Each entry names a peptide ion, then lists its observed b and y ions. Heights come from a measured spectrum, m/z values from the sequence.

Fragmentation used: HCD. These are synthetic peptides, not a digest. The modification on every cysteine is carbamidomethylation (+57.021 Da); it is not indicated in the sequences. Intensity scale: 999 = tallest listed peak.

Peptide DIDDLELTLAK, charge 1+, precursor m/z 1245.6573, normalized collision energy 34
{147.113, 110} "y1"
{218.150, 250} "y2"
{229.118, 390} "b2"
{331.234, 180} "y3"
{344.145, 330} "b3"
{432.282, 390} "y4"
{459.172, 999} "b4"
{545.366, 280} "y5"
{572.256, 360} "b5"
{701.299, 410} "b6"
{814.383, 80} "b7"

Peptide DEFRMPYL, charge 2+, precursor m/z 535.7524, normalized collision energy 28
{132.102, 579} "y1"
{245.077, 300} "b2"
{274.627, 40} "b4++"
{295.165, 80} "y2"
{340.147, 150} "b5++"
{388.673, 220} "b6++"
{392.218, 200} "y3"
{470.205, 30} "b7++"
{523.258, 70} "y4"
{548.246, 340} "b4"
{679.287, 869} "b5"
{776.340, 20} "b6"
{826.428, 999} "y6"
{939.403, 869} "b7"

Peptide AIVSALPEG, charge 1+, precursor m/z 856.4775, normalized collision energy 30
{185.128, 210} "b2"
{205.082, 70} "y2"
{284.197, 240} "b3"
{302.135, 999} "y3"
{371.229, 150} "b4"
{415.219, 180} "y4"
{442.266, 709} "b5"
{555.350, 150} "b6"

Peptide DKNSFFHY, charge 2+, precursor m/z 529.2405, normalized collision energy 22
{244.129, 500} "b2"
{438.704, 999} "b7++"
{471.727, 749} "y7++"
{700.309, 250} "y5"
{814.352, 749} "y6"

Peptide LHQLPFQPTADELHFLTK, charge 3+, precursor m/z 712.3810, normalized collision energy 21
{147.113, 20} "y1"
{248.160, 50} "y2"
{251.150, 699} "b2"
{295.176, 60} "b5++"
{361.245, 50} "y3"
{368.711, 70} "b6++"
{379.209, 280} "b3"
{432.740, 280} "b7++"
{492.293, 340} "b4"
{508.313, 50} "y4"
{531.790, 50} "b9++"
{567.309, 50} "b10++"
{589.346, 40} "b5"
{636.335, 819} "y11++"
{645.372, 80} "y5"
{689.344, 50} "b12++"
{700.364, 110} "y12++"
{736.414, 150} "b6"
{745.886, 70} "b13++"
{758.456, 40} "y6"
{773.899, 30} "y13++"
{814.415, 120} "b14++"
{822.425, 999} "y14++"
{864.473, 370} "b7"
{878.967, 480} "y15++"
{942.996, 859} "y16++"
{944.491, 40} "b16++"
{995.015, 70} "b17++"
{1002.525, 140} "y8"
{1073.563, 120} "y9"
{1174.610, 50} "y10"
{1271.663, 500} "y11"

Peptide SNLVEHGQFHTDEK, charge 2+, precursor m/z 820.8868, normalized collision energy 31
{147.113, 50} "y1"
{202.082, 889} "b2"
{276.155, 260} "y2"
{315.166, 999} "b3"
{391.182, 190} "y3"
{414.235, 180} "b4"
{492.230, 270} "y4"
{543.277, 40} "b5"
{549.752, 240} "y9++"
{614.273, 60} "y10++"
{625.799, 40} "b11++"
{629.289, 280} "y5"
{663.807, 210} "y11++"
{680.336, 200} "b6"
{683.313, 270} "b12++"
{720.349, 180} "y12++"
{737.358, 100} "b7"
{747.834, 310} "b13++"
{776.357, 240} "y6"
{777.371, 50} "y13++"
{865.416, 160} "b8"
{904.416, 50} "y7"
{961.437, 609} "y8"
{1012.485, 190} "b9"
{1098.496, 569} "y9"
{1149.544, 160} "b10"
{1227.539, 539} "y10"
{1326.607, 210} "y11"
{1365.618, 180} "b12"

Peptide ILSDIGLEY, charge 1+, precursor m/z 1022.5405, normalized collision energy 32
{182.081, 30} "y1"
{227.175, 480} "b2"
{311.124, 70} "y2"
{314.207, 130} "b3"
{424.208, 20} "y3"
{429.234, 999} "b4"
{481.229, 20} "y4"
{542.318, 120} "b5"
{594.313, 30} "y5"
{599.340, 320} "b6"
{712.424, 40} "b7"
{841.467, 20} "b8"

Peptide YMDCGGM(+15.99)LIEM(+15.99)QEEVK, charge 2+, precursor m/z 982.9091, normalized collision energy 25
{147.113, 174} "y1"
{246.181, 174} "y2"
{295.111, 130} "b2"
{375.224, 130} "y3"
{410.138, 130} "b3"
{504.266, 130} "y4"
{570.169, 130} "b4"
{627.190, 43} "b5"
{632.325, 130} "y5"
{778.344, 261} "y13++"
{779.360, 304} "y6"
{831.247, 174} "b7"
{835.857, 521} "y14++"
{901.377, 130} "y15++"
{908.403, 999} "y7"
{944.331, 261} "b8"
{1021.487, 348} "y8"
{1057.415, 391} "b9"
{1134.571, 304} "y9"
{1186.458, 43} "b10"
{1338.628, 43} "y11"
{1395.649, 174} "y12"

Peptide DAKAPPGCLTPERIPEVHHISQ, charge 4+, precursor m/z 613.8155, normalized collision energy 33
{147.076, 999} "y1"
{187.071, 230} "b2"
{234.108, 450} "y2"
{242.629, 10} "y4++"
{290.658, 50} "b6++"
{315.166, 160} "b3"
{319.169, 90} "b7++"
{347.193, 50} "y3"
{360.693, 50} "y6++"
{386.203, 749} "b4"
{399.184, 190} "b8++"
{455.726, 30} "b9++"
{473.741, 40} "y8++"
{481.256, 130} "y12+++"
{483.256, 300} "b5"
{484.251, 400} "y4"
{506.250, 130} "b10++"
{514.939, 40} "y13+++"
{530.283, 60} "y9++"
{580.309, 40} "b6"
{605.977, 10} "y15+++"
{621.310, 150} "y5"
{637.330, 320} "b7"
{657.335, 60} "y17+++"
{672.855, 30} "y11++"
{689.686, 200} "y18+++"
{697.348, 40} "b13++"
{713.365, 100} "y19+++"
{720.379, 70} "y6"
{721.381, 949} "y12++"
{740.385, 30} "b20+++"
{771.905, 370} "y13++"
{797.361, 350} "b8"
{828.447, 160} "y14++"
{849.421, 20} "y7"
{908.462, 30} "y15++"
{910.445, 60} "b9"
{936.973, 30} "y16++"
{946.474, 60} "y8"
{985.002, 30} "b18++"
{985.499, 110} "y17++"
{1059.558, 90} "y9"

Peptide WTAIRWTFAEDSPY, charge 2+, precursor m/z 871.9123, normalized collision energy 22
{279.134, 999} "y2"
{366.166, 140} "y3"
{481.193, 40} "y4"
{610.235, 60} "y5"
{628.357, 40} "b5"
{681.273, 40} "y6"
{689.333, 60} "b11++"
{732.849, 120} "b12++"
{781.375, 40} "b13++"
{828.341, 60} "y7"
{915.484, 90} "b7"
{1062.552, 80} "b8"
{1115.468, 30} "y9"
{1133.589, 100} "b9"
{1262.632, 50} "b10"
{1377.659, 110} "b11"
{1455.690, 40} "y12"
{1464.691, 430} "b12"

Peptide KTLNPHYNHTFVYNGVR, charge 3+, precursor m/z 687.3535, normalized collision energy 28
{175.119, 220} "y1"
{230.150, 50} "b2"
{445.252, 40} "y4"
{457.277, 60} "b4"
{484.751, 40} "b8++"
{546.783, 180} "y9++"
{553.281, 250} "b9++"
{603.804, 490} "y10++"
{608.315, 370} "y5"
{677.339, 170} "b11++"
{685.336, 140} "y11++"
{691.389, 60} "b6"
{707.383, 380} "y6"
{726.873, 200} "b12++"
{753.865, 340} "y12++"
{802.392, 999} "y13++"
{854.452, 909} "y7"
{859.413, 290} "y14++"
{893.937, 60} "b15++"
{915.955, 619} "y15++"
{955.500, 440} "y8"
{966.479, 659} "y16++"
{968.495, 150} "b8"
{1092.558, 80} "y9"
{1206.601, 50} "y10"

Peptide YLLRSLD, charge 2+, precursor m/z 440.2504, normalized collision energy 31
{134.045, 50} "y1"
{277.155, 60} "b2"
{490.262, 110} "y4"
{546.340, 20} "b4"
{603.346, 999} "y5"
{633.372, 40} "b5"
{716.430, 420} "y6"
{746.456, 20} "b6"

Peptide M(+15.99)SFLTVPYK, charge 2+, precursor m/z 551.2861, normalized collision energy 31
{147.113, 100} "y1"
{235.075, 300} "b2"
{310.176, 70} "y2"
{360.718, 10} "y6++"
{382.143, 210} "b3"
{407.229, 999} "y3"
{495.227, 30} "b4"
{506.297, 140} "y4"
{607.345, 350} "y5"
{720.429, 380} "y6"
{867.497, 290} "y7"
{954.529, 150} "y8"

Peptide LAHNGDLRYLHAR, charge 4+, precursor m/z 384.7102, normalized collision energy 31
{175.119, 190} "y1"
{185.128, 40} "b2"
{192.111, 140} "y3++"
{246.156, 360} "y2"
{248.653, 10} "y4++"
{310.187, 979} "y7+++"
{322.187, 80} "b3"
{330.185, 20} "y5++"
{367.537, 10} "y9+++"
{383.215, 240} "y3"
{405.551, 10} "y10+++"
{408.235, 50} "y6++"
{436.230, 10} "b4"
{439.236, 40} "b8++"
{451.237, 270} "y11+++"
{464.777, 999} "y7++"
{474.916, 60} "y12+++"
{496.299, 50} "y4"
{520.767, 30} "b9++"
{522.291, 30} "y8++"
{550.802, 160} "y9++"
{577.309, 10} "b10++"
{607.823, 609} "y10++"
{659.362, 80} "y5"
{676.353, 30} "y11++"
{1040.527, 10} "b9"